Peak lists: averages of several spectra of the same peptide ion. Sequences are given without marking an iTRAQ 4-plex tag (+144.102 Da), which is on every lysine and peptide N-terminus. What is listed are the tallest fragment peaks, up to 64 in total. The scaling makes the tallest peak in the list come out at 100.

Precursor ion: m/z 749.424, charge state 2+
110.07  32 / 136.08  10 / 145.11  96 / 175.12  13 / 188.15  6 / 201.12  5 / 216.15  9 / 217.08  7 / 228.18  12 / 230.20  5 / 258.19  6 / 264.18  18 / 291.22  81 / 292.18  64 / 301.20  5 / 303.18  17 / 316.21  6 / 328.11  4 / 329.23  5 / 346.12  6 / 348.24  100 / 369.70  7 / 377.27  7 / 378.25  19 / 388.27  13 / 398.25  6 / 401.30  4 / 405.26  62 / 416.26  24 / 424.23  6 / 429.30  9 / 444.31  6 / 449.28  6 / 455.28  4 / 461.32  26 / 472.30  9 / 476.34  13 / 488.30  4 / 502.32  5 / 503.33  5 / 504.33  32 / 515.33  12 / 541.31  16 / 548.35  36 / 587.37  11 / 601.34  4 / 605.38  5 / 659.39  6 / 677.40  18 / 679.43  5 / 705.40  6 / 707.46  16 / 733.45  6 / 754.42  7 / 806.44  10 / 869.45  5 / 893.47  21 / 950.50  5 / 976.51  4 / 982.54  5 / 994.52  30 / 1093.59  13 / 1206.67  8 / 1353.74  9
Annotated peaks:
- y1 +K, 291.22
- y2 +G, 348.24
- y3 +I, 461.32
- y4 +S, 548.35
- y5 +E, 677.40
- y6 +E, 806.44
- y7 +S, 893.47
- y8 +T, 994.52
- y9 +V, 1093.59
- y10 +L, 1206.67
- b1 +F, 292.18
- b2 +L, 405.26
- b3 +V, 504.33
- b4 +T, 605.38
- b7 +SEE, 950.50
- y5-H2O, 659.39
- y8-H2O, 976.51
- b4-H2O, 587.37
- a1, 264.18
- a2, 377.27
- a3, 476.34
- int(VT), 201.12
- int(SE), 217.08
- int(SEE-H2O), 328.11
- int(SEE), 346.12
- whole tag, 145.11
Interpretation: FLVTSEESIGK (very strong)
Calculated mass: 1496.8330 Da
Residues whose order the peaks leave open: none

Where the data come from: The sample under study is from Plasmodium falciparum. Fragmentation by HCD.